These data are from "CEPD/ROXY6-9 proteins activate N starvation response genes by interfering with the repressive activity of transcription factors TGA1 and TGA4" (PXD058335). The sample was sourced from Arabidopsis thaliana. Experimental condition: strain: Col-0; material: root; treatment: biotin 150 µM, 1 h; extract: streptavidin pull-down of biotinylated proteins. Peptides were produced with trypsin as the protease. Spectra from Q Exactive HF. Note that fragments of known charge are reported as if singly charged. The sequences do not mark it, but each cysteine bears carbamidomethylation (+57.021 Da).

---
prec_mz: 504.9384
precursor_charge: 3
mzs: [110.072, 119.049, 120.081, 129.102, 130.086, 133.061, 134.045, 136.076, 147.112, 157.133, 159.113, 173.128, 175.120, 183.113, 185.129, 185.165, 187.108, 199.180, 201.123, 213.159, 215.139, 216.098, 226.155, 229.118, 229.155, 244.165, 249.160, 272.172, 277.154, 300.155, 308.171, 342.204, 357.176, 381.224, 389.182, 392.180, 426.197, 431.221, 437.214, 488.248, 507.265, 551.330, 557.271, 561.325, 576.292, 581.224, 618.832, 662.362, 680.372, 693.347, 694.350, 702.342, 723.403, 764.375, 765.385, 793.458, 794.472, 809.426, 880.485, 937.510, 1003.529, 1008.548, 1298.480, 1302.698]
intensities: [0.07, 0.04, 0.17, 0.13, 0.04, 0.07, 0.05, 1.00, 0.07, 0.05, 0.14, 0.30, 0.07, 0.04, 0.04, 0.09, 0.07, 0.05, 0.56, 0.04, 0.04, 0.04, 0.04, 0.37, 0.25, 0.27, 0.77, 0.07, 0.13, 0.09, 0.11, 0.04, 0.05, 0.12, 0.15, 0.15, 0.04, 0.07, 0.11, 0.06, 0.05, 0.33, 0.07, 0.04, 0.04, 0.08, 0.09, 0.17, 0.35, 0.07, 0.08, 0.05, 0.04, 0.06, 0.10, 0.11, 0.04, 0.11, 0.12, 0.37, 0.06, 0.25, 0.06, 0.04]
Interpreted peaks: 110.072 imm(H), 129.102 y1-H2O, 130.086 y1-NH3, 136.076 imm(Y), 147.112 y1, 157.133 internal-LA-CO, 173.128 internal-SL-CO, 183.113 internal-SL-H2O, 185.129 internal-LA, 201.123 internal-SL, 216.098 internal-AGS, 226.155 y2-H2O, 229.118 internal-ID, 244.165 y2, 249.160 a2, 277.154 b2, 300.155 internal-DLA, 308.171 internal-GLH, 342.204 internal-IDL, 357.176 internal-DLAG, 381.224 y3, 392.180 b3, 437.214 internal-EGLH, 551.330 y5, 618.832 y12++, 662.362 y6-H2O, 680.372 y6, 702.342 b7-H2O, 793.458 y7, 880.485 y8, 937.510 y9, 1008.548 y10
Candidate peptides:
* YIDLAGSLEGLHPK - 99%
Modified residues: none
Mass error: -3.3 ppm
Bonds covered: 11 of 13
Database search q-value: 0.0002
Order not shown by the fragments: Y1-I2, G10-L11